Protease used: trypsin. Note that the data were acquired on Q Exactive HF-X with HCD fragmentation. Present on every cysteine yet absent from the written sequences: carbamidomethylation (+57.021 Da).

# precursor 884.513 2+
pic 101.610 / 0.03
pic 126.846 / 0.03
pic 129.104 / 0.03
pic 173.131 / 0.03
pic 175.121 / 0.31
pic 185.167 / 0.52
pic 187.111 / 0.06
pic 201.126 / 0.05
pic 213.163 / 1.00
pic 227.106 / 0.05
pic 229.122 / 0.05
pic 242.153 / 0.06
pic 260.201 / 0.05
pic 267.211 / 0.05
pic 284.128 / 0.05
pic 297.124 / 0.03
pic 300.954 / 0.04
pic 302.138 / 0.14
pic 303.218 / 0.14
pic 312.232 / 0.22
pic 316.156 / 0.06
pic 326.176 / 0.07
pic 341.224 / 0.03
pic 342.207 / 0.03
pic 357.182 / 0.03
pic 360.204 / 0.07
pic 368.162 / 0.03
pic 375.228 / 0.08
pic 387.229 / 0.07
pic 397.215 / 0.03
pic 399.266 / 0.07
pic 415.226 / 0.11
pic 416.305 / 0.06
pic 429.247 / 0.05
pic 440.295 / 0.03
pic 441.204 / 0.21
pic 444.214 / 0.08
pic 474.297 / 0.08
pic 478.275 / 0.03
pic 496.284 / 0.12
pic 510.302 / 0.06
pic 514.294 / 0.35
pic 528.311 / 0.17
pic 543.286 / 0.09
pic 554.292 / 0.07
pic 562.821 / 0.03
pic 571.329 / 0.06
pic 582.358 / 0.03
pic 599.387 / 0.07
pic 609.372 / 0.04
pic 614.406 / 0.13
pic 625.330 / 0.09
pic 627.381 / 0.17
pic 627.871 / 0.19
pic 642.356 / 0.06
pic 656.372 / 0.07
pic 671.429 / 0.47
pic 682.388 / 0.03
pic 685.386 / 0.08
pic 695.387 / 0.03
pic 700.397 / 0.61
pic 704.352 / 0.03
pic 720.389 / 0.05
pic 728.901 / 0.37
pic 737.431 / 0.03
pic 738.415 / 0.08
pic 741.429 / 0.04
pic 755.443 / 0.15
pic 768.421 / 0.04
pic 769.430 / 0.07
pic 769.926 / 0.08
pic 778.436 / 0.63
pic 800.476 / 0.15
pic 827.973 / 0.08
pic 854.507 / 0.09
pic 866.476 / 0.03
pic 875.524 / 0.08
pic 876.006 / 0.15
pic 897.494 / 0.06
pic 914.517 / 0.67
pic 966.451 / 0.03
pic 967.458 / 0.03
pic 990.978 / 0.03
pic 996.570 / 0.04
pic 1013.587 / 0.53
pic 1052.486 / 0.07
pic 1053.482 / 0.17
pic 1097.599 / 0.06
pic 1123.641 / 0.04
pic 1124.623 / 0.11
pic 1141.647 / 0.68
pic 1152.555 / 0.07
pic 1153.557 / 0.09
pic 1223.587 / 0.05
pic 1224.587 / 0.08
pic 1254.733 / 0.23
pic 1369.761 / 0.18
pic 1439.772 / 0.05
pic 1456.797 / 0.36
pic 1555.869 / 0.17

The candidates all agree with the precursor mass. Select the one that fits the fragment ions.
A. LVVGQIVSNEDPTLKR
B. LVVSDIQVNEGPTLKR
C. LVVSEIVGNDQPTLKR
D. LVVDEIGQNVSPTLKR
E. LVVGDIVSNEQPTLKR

Chosen: B (LVVSDIQVNEGPTLKR).

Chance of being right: 99%
Labelled peaks:
- 175.12: y(1)+
- 185.17: a(2)+
- 187.11: int(VS)
- 201.13: int(DI-CO)
- 213.16: b(2)+
- 229.12: int(DI)
- 242.15: int(IQ)
- 284.13: int(EGP)
- 302.14: int(VSD)
- 303.22: y(2)+
- 312.23: b(3)+
- 316.16: int(SDI)
- 341.22: int(IQV)
- 357.18: int(DIQ)
- 399.27: b(4)+
- 415.23: int(VSDI)
- 416.31: y(3)+
- 440.30: int(PTLK)
- 444.21: int(SDIQ)
- 496.28: b(5)-H2O+
- 514.29: b(5)+
- 571.33: y(10)++
- 599.39: a(6)+
- 609.37: b(6)-H2O+
- 614.41: y(5)+
- 627.38: b(6)+
- 627.87: y(11)++
- 671.43: y(6)+
- 685.39: y(12)++
- 720.39: y(13)-NH3++
- 728.90: y(13)++
- 737.43: b(7)-H2O+
- 738.42: b(7)-NH3+
- 755.44: b(7)+
- 769.43: y(14)-H2O++
- 769.93: y(14)-NH3++
- 778.44: y(14)++
- 800.48: y(7)+
- 827.97: y(15)++
- 854.51: b(8)+
- 876.01: p-NH3++
- 897.49: y(8)-NH3+
- 914.52: y(8)+
- 996.57: y(9)-NH3+
- 1013.59: y(9)+
- 1097.60: b(10)+
- 1123.64: y(10)-H2O+
- 1124.62: y(10)-NH3+
- 1141.65: y(10)+
- 1254.73: y(11)+
- 1369.76: y(12)+
- 1439.77: y(13)-NH3+
- 1456.80: y(13)+
- 1555.87: y(14)+